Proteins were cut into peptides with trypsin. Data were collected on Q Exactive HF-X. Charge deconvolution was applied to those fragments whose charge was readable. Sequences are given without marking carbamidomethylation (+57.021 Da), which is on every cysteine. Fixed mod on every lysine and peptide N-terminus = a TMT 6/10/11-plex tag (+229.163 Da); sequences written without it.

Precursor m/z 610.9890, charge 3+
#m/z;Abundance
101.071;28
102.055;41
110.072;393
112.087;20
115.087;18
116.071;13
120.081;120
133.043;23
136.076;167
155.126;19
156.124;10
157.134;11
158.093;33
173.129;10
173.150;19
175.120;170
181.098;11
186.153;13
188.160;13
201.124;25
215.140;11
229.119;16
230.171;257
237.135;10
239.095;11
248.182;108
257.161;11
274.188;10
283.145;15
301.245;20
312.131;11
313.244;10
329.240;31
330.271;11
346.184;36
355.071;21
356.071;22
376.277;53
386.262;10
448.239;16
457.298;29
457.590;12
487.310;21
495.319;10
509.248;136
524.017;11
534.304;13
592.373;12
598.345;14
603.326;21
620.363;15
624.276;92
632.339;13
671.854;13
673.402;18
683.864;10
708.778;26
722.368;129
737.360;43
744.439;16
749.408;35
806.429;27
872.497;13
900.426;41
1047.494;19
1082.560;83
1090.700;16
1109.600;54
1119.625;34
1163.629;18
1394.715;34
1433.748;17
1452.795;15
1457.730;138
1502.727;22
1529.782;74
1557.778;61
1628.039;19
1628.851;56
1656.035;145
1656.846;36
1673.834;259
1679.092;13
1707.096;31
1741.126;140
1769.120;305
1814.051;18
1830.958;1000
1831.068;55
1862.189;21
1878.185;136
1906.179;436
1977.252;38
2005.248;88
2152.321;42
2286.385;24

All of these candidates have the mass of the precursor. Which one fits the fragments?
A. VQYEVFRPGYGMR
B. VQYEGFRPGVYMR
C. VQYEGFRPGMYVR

Candidate C, VQYEGFRPGMYVR.

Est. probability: 99%
Fragment matches:
* 175.120 = y1 +R
* 274.188 = y2 +V
* 722.368 = y6
* 1082.560 = y9 +GFR
* 1502.727 = y12 +QYE
* 329.240 = b1 +V
* 457.298 = b2 +Q
* 620.363 = b3 +Y
* 749.408 = b4 +E
* 806.429 = b5 +G
* 1109.600 = b7 +FR
* 632.339 = b9^2 +PG
* 1394.715 = b10 +M
* 1557.778 = b11 +Y
* 1656.846 = b12 +V
* 158.093 = y1-17
* 257.161 = y2-17
* 301.245 = a1
* 592.373 = a3
* 1529.782 = a11
* 1628.851 = a12
* 1830.958 = precursor
* 101.071 = imm. Q
* 102.055 = imm. E
* 112.087 = imm. R-17
* 120.081 = imm. F
* 136.076 = imm. Y
* 230.171 = intact tag